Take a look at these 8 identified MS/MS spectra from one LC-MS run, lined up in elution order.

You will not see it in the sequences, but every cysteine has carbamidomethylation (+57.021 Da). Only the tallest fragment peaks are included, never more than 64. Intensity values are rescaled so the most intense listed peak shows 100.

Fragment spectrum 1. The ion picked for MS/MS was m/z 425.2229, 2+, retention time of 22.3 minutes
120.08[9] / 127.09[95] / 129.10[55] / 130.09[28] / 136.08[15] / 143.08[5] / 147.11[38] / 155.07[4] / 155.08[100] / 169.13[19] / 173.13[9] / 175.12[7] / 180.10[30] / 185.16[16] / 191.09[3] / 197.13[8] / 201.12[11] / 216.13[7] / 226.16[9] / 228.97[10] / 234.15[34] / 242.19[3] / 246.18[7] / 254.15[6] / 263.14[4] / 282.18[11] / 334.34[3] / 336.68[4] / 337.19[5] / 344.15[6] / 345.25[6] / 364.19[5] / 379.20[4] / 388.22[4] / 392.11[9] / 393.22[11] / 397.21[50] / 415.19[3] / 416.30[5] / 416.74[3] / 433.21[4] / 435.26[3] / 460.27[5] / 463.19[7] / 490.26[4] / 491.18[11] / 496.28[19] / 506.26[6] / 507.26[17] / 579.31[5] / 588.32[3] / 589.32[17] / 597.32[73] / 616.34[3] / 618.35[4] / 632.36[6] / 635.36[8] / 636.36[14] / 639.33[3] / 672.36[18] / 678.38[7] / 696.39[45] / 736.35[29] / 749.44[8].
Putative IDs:
  IM(+15.99)EDVVK: 90%
Modified residues: oxidation on M2
Error: -0.1 ppm
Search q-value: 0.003
Assignments: 147.11 = y1; 246.18 = y2; 345.25 = y3; 460.27 = y4; 589.32 = y5; 736.35 = y6; 129.10 = y1-H2O; 130.09 = y1-NH3; 672.36 = y6-CH4SO; 197.13 = b2-CH4SO; 639.33 = b6-CH4SO; 393.22 = prec-CH4SO^2

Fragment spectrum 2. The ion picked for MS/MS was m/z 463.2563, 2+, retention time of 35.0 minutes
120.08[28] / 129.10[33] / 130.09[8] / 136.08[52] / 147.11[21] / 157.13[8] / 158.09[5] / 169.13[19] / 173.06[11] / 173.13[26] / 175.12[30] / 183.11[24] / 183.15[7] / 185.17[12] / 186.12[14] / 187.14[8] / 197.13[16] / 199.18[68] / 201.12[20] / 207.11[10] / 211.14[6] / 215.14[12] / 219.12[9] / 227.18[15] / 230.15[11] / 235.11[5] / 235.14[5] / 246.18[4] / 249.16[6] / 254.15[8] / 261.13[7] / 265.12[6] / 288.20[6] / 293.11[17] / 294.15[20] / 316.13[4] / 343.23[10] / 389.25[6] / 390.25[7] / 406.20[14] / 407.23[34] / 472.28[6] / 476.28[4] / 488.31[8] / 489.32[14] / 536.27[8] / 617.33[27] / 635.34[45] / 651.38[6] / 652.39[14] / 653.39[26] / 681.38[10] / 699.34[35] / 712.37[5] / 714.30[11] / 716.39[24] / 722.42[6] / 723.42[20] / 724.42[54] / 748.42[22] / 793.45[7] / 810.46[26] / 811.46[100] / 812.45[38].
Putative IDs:
  ILYELM(+15.99)K: 99%
Modified residues: oxidation on M6
Error: -1.1 ppm
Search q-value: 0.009
Assignments: 147.11 = y1; 294.15 = y2; 407.23 = y3; 536.27 = y4; 699.34 = y5; 227.18 = b2; 129.10 = y1-H2O; 130.09 = y1-NH3; 230.15 = y2-CH4SO; 343.23 = y3-CH4SO; 635.34 = y5-CH4SO; 748.42 = y6-CH4SO; 199.18 = a2; 406.20 = int. LYE; 136.08 = imm(Y)

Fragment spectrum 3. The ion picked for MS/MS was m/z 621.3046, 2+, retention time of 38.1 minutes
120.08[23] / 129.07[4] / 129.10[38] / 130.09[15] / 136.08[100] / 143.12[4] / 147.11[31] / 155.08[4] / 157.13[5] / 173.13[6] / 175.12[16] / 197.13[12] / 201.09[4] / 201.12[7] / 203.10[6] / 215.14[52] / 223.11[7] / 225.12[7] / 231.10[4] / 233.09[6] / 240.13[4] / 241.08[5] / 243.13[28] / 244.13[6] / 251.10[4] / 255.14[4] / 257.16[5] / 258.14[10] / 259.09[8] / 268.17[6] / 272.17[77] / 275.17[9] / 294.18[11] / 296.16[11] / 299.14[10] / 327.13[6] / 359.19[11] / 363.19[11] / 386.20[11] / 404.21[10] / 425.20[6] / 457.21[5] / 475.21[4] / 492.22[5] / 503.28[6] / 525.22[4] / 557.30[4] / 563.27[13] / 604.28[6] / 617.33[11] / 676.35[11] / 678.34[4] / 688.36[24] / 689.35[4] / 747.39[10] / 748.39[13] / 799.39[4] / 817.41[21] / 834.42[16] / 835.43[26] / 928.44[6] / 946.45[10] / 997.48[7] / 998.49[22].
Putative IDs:
  (-17.03)-QALEEANVEQK: 99%
Modified residues: cyclisation to pyroglutamate on the N-terminus
Error: +0.9 ppm
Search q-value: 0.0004
Assignments: 147.11 = y1; 275.17 = y2; 404.21 = y3; 503.28 = y4; 617.33 = y5; 688.36 = y6; 817.41 = y7; 946.45 = y8; 296.16 = b3; 425.20 = b4; 129.10 = y1-H2O; 130.09 = y1-NH3; 257.16 = y2-H2O; 258.14 = y2-NH3; 386.20 = y3-H2O; 799.39 = y7-H2O; 928.44 = y8-H2O; 155.08 = a2; 268.17 = a3

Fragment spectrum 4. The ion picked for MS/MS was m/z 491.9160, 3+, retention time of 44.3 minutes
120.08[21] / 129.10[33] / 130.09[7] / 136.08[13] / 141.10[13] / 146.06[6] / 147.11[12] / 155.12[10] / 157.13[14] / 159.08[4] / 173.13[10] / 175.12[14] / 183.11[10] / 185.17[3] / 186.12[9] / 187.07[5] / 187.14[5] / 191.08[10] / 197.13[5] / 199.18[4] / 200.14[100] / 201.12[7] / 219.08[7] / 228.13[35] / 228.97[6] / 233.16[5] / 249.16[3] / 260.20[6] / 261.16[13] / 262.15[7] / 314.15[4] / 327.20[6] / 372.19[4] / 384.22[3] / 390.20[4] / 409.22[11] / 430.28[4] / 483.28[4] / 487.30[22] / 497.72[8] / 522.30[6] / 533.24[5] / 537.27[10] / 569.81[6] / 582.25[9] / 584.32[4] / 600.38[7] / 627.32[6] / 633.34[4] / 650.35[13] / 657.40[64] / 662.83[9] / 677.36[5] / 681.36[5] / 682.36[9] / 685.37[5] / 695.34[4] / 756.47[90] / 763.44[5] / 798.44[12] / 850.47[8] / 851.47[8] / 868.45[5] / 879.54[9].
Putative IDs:
  VSHEEIEQLFSR: 90%
Modified residues: none
Error: +0.1 ppm
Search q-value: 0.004
Assignments: 175.12 = y1; 262.15 = y2; 409.22 = y3; 522.30 = y4; 650.35 = y5; 390.20 = y6^2; 582.25 = b5; 695.34 = b6; 633.34 = y5-NH3; 120.08 = imm(F)

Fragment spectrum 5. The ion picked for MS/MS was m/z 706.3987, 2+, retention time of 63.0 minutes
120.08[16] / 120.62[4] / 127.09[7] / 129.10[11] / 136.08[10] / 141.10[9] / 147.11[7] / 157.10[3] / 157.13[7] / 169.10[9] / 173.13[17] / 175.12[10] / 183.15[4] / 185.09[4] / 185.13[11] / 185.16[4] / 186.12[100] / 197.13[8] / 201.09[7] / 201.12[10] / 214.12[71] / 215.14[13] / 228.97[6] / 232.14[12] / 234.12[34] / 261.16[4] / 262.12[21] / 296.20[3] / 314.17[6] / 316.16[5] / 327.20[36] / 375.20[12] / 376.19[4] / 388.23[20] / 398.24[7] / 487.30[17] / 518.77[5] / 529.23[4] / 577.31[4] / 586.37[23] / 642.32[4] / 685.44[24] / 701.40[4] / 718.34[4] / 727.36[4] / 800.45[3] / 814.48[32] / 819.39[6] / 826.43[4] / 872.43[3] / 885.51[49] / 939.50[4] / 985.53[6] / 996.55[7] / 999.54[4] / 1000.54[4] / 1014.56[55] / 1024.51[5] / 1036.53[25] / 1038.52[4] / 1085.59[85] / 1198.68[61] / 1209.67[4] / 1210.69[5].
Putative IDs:
  NVLAEAEVVVGVGR: 99%
Modified residues: none
Error: -0.2 ppm
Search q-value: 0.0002
Assignments: 175.12 = y1; 232.14 = y2; 388.23 = y4; 487.30 = y5; 586.37 = y6; 685.44 = y7; 814.48 = y8; 885.51 = y9; 1014.56 = y10; 1085.59 = y11; 1198.68 = y12; 214.12 = b2; 327.20 = b3; 398.24 = b4; 727.36 = b7; 826.43 = b8; 996.55 = y10-H2O; 186.12 = a2; 129.10 = int. VG-CO; 157.10 = int. VG; 157.13 = int. LA-CO; 185.13 = int. LA; 201.09 = int. AE; 314.17 = int. LAE

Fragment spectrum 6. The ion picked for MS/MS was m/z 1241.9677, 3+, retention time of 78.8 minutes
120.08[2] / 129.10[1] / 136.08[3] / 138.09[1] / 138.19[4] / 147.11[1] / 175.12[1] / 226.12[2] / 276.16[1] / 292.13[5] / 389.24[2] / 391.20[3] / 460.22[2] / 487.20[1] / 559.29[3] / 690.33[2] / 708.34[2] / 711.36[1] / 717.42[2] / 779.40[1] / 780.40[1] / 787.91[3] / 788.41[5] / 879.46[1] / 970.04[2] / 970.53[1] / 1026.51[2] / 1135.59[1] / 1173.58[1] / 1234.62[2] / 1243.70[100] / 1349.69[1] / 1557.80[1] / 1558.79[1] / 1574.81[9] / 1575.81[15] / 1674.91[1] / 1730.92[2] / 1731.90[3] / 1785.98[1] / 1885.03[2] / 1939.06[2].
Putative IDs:
  YQVMSVPTVAVNESVEFIGVPQEENFLNTLLEK: 90%
Modified residues: none
Error: +1.6 ppm
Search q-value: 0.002
Assignments: 147.11 = y1; 276.16 = y2; 389.24 = y3; 717.42 = y6; 1349.69 = y11; 1574.81 = y13; 787.91 = y13^2; 292.13 = b2; 391.20 = b3; 708.34 = b6; 129.10 = y1-H2O; 779.40 = y13-NH3^2; 690.33 = b6-H2O; 120.08 = imm(F); 136.08 = imm(Y); 788.41 = y13^2+i; 1575.81 = y13+i

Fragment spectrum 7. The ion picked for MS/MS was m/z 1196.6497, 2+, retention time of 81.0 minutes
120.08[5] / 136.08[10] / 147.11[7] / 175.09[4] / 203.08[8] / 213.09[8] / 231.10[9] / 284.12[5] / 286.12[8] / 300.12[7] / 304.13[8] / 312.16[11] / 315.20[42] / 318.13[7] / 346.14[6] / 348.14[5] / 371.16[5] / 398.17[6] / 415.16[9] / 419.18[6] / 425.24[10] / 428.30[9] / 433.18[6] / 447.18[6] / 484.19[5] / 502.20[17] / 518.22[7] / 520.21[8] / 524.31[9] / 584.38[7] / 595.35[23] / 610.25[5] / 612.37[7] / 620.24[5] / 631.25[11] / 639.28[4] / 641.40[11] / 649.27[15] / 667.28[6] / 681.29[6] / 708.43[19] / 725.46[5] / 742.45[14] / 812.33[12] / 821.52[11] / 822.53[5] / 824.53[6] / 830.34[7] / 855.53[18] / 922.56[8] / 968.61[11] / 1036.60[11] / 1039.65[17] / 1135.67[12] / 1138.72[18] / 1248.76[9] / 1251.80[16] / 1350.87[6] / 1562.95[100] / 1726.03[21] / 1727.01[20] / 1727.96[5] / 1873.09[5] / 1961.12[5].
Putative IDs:
  MATESFYPDVIVAILTGGVIPAK: 99%
Modified residues: none
Error: +3.7 ppm
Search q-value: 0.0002
Assignments: 147.11 = y1; 315.20 = y3; 584.38 = y6; 641.40 = y7; 742.45 = y8; 855.53 = y9; 968.61 = y10; 1039.65 = y11; 1138.72 = y12; 1251.80 = y13; 1350.87 = y14; 1562.95 = y16; 1726.03 = y17; 1873.09 = y18; 203.08 = b2; 304.13 = b3; 433.18 = b4; 667.28 = b6; 830.34 = b7; 286.12 = b3-H2O; 415.16 = b4-H2O; 649.27 = b6-H2O; 812.33 = b7-H2O; 175.09 = a2; 639.28 = a6; 213.09 = int. PD; 231.10 = int. TE; 300.12 = int. TES-H2O; 312.16 = int. PDV; 318.13 = int. TES; 398.17 = int. SFY; 425.24 = int. PDVI; 524.31 = int. PDVIV; 595.35 = int. PDVIVA; 120.08 = imm(F); 136.08 = imm(Y)

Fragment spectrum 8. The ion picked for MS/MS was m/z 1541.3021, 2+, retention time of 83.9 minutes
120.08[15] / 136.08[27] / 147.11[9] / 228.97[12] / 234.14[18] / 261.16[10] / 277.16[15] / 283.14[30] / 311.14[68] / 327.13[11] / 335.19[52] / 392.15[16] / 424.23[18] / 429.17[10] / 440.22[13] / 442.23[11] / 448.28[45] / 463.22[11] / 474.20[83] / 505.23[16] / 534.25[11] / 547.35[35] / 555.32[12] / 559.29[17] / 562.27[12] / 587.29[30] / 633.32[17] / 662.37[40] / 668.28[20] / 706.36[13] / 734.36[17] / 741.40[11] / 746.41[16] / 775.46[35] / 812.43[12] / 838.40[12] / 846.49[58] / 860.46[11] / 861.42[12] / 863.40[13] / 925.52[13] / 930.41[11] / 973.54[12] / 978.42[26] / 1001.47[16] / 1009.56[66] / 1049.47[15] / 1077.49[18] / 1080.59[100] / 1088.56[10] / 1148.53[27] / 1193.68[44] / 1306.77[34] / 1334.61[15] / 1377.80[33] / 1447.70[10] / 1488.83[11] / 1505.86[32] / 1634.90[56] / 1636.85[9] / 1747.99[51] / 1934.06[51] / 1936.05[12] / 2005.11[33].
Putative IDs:
  FYYLFEDVAWLEQALIAYALDVITSK: 99%
Modified residues: none
Error: +3.6 ppm
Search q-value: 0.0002
Assignments: 147.11 = y1; 234.14 = y2; 335.19 = y3; 448.28 = y4; 547.35 = y5; 662.37 = y6; 775.46 = y7; 846.49 = y8; 1009.56 = y9; 1080.59 = y10; 1193.68 = y11; 1306.77 = y12; 1377.80 = y13; 1505.86 = y14; 1634.90 = y15; 1747.99 = y16; 1934.06 = y17; 2005.11 = y18; 311.14 = b2; 474.20 = b3; 587.29 = b4; 734.36 = b5; 863.40 = b6; 978.42 = b7; 1077.49 = b8; 1148.53 = b9; 1334.61 = b10; 1447.70 = b11; 1488.83 = y14-NH3; 283.14 = a2; 559.29 = a4; 706.36 = a5; 261.16 = int. LF; 277.16 = int. YL; 327.13 = int. YY; 392.15 = int. FED; 424.23 = int. YLF; 442.23 = int. LEQA; 463.22 = int. YALD; 505.23 = int. LFED; 120.08 = imm(F); 136.08 = imm(Y)

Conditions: Conditions of this sample: organism: Metallosphaera javensis and Candidatus Micrarchaeota ARM-1; material: whole cells; treatment: co-culture with symbiont ARM-1. Digest: trypsin. Fragmentation by HCD; spectra measured on Orbitrap Exploris 480.